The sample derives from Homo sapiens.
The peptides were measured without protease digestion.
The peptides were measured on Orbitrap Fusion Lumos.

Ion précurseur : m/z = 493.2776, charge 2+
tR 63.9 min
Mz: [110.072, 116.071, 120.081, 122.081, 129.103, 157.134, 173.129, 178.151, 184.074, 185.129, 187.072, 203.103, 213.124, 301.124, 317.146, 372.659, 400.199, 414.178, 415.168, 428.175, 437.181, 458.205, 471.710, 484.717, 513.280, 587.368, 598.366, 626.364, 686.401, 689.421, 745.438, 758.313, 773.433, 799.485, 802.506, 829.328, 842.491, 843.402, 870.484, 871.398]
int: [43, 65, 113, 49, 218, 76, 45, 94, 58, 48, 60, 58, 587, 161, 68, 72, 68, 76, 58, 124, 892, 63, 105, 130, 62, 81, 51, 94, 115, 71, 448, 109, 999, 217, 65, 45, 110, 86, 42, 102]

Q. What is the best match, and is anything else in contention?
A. GELGRLFPP
Estimated confidence: firm, 99%

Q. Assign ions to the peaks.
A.
- 773.433: b7+
- 213.124: y2+
- 745.438: a7+
- 799.485: y7+
- 686.401: y6+
- 120.081: F immonium
- 842.491: a8+
- 626.364: b6+
- 116.071: y1+
- 513.280: b5+
- 187.072: b2+
- 598.366: a6+
- 870.484: b8+

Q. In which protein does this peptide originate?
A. Sharpin (SHARPIN, Q9H0F6), residues 321 to 329.

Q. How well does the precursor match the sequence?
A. The m/z should be 493.2769 in theory, so the error is +1.4 ppm.

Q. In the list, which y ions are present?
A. y1, y2, y6 and y7.

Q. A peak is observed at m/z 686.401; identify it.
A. m/z 686.401 is assigned as y6+, that is, the last 6 residues (GRLFPP), charge 1+.